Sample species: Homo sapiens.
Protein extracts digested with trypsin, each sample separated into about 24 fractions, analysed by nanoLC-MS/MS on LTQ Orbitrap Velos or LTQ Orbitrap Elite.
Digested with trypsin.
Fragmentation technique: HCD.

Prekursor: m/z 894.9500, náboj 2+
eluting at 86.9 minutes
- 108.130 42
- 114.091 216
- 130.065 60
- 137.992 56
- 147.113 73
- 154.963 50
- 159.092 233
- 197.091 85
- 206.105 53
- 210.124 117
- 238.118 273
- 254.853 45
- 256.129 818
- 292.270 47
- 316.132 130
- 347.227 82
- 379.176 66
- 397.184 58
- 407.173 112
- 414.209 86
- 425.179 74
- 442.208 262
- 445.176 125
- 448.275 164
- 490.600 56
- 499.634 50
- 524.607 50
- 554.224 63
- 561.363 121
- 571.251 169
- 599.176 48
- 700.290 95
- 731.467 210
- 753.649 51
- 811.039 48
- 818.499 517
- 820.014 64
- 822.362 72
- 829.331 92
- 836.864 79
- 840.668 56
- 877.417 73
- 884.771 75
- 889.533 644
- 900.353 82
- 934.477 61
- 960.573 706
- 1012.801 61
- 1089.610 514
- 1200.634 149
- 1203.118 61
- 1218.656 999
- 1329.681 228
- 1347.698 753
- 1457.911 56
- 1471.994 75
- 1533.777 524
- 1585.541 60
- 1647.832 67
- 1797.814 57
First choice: [+42.0106]-VNWEEEAASGLLTSLK - 99%
Chemical formula: C79H125N19O28 | Monoisotopic mass: 1787.8941 Da | Precursor error: -4.9 ppm | Share of listed intensity explained: 78% | Source protein: Apolipoprotein B-100 (APOB, P04114) | Protein positions: 4056-4071 | Species: Homo sapiens | Measured neutral mass: 1787.885 Da | Order not fixed by the main ion series: G10-L11, S14-L15
Annotated peaks:
  147.113 y1
  347.227 y3
  448.275 y4
  561.363 y5
  731.467 y7
  818.499 y8
  889.533 y9
  960.573 y10
  1089.610 y11
  1218.656 y12
  1347.698 y13
  1533.777 y14
  1647.832 y15
  256.129 b2
  442.208 b3
  571.251 b4
  700.290 b5
  829.331 b6
  1200.634 y12-18
  1329.681 y13-18
  238.118 b2-18
  425.179 b3-17
  554.224 b4-17
  114.091 a1
  414.209 a3
  159.092 immonium W